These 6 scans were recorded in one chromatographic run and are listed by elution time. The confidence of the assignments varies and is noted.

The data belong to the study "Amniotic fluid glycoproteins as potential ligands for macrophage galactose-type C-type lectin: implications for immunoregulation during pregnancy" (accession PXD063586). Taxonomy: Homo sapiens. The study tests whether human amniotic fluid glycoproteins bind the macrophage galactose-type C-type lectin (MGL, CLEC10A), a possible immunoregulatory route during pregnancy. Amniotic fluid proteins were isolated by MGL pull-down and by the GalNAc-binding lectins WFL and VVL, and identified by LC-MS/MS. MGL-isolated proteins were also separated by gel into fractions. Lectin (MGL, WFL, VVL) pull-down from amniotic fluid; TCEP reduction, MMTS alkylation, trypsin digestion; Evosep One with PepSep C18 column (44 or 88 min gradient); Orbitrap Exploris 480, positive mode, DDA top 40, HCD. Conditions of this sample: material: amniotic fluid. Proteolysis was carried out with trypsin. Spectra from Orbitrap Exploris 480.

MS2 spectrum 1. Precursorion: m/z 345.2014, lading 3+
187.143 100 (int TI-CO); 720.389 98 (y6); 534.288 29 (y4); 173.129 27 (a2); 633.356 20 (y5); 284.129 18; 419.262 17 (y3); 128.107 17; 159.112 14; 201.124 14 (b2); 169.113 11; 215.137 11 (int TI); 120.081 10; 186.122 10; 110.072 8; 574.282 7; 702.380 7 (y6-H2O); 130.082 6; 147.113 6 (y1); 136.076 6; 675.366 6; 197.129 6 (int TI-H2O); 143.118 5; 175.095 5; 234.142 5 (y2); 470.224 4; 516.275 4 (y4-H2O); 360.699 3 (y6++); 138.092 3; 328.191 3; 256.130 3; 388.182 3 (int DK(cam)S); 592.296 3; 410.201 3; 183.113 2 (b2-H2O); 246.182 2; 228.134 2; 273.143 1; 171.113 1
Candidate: VTISVDK(cam)SK
Conf.: likely, 75%

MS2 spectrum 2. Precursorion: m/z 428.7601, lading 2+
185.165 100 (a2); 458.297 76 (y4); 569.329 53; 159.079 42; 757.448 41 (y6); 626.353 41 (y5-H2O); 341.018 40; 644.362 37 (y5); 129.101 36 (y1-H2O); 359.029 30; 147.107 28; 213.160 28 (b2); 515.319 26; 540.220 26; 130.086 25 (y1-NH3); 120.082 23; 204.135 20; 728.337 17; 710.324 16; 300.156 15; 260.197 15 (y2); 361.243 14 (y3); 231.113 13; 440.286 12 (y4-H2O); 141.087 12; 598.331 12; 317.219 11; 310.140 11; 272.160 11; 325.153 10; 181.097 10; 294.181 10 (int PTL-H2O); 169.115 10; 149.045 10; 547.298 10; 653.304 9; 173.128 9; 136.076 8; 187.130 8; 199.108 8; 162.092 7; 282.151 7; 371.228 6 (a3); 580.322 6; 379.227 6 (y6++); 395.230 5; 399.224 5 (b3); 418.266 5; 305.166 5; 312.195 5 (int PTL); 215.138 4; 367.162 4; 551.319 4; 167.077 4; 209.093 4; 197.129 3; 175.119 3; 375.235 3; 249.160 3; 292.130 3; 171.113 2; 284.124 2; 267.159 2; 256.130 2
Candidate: VLE(cam)PTLK
Conf.: likely, 75%

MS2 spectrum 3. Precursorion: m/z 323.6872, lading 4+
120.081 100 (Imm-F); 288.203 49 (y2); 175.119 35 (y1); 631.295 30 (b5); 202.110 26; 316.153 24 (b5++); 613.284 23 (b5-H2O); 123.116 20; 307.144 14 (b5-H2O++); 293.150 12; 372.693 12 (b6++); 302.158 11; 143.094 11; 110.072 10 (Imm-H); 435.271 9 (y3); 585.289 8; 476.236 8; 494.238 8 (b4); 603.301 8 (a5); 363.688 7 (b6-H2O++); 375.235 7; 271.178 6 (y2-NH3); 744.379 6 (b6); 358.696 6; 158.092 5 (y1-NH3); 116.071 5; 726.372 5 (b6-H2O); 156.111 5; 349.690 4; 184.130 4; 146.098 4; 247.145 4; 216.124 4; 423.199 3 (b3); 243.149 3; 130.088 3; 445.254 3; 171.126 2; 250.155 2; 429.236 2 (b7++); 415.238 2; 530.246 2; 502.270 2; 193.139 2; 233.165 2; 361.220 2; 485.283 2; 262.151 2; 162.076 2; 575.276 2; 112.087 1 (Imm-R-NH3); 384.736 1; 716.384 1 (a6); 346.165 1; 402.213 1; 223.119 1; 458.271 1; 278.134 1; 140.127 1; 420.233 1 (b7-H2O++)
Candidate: (cam)-EHVAHLLFLR
Conf.: toss-up, 60%
Close rivals: EH(cam)VAHLLFLR (long shot, 10%)
Too few site-determining ions to place the modification firmly.

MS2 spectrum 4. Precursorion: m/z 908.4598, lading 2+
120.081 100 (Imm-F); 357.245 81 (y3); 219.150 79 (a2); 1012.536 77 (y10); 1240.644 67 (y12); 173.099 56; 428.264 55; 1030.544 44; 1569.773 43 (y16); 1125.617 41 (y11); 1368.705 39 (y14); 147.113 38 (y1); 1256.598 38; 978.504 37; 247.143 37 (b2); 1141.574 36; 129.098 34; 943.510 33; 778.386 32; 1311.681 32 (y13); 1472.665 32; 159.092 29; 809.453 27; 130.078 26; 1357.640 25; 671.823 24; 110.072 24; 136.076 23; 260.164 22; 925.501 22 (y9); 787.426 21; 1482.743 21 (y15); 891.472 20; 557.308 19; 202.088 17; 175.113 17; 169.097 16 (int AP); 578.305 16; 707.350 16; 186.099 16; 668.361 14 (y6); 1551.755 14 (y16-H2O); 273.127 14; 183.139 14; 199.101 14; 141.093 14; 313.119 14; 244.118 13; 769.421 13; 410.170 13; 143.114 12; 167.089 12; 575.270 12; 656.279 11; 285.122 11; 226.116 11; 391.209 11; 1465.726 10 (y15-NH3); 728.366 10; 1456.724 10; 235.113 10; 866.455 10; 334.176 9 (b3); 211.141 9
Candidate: VFSNGADLSGVTE(-h2o)EAPLK
Conf.: long shot, 30%
Close rivals: VFSNGADLSGVTEE(-h2o)APLK (long shot, 30%); VFSNGADLS(-h2o)GVTEEAPLK (long shot, 25%); VFSNGADLSGVT(-h2o)EEAPLK (long shot, 5%)
Too few site-determining ions to place the modification firmly.
Organism: Homo sapiens

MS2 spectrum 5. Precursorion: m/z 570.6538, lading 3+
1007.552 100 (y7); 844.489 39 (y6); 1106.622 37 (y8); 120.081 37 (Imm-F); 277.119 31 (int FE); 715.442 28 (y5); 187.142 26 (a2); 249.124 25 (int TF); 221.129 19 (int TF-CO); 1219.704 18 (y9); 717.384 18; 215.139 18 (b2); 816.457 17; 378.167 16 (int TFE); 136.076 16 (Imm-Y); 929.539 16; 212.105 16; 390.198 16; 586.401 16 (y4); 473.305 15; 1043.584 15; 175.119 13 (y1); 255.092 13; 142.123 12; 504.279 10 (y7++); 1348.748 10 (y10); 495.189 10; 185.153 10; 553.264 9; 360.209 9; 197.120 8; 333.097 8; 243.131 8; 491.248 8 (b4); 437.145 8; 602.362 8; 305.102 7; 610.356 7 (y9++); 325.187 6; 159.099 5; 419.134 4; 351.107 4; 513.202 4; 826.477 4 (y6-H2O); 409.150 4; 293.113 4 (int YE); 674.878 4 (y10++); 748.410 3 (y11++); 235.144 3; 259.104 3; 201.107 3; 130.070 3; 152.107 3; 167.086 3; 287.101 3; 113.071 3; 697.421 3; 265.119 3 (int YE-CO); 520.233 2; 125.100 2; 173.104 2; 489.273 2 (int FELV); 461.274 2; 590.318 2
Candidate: ITFELVYEELLK(cam)R
Conf.: likely, 70%

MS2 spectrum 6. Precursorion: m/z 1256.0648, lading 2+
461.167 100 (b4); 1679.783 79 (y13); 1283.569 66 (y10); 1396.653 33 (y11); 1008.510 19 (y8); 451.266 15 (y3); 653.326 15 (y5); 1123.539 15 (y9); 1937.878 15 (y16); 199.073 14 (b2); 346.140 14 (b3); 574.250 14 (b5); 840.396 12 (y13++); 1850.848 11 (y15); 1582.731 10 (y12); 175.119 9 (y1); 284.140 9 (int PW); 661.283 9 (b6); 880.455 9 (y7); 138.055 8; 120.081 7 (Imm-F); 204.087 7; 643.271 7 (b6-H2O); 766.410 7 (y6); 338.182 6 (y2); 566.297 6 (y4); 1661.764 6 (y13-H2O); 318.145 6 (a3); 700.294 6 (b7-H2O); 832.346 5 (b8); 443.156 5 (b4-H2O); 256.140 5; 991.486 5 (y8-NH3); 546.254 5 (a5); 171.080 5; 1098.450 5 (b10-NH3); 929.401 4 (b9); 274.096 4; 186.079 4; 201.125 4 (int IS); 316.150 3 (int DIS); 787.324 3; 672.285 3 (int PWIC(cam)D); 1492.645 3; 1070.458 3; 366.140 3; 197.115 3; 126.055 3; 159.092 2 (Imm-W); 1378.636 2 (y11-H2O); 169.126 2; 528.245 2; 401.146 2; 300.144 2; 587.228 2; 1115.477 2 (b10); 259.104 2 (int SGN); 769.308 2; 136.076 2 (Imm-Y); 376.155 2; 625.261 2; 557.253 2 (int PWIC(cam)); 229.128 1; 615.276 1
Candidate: (+26)-DGFDISGNPWIC(cam)DQNLSDLYR
Conf.: very likely, 85%
Calculated mass: 2510.1172 Da
Precursor mass error: -0.9 ppm
Share of listed intensity explained: 89%
Organism: Homo sapiens
Order not fixed by the main ion series: D1-G2, G7-N8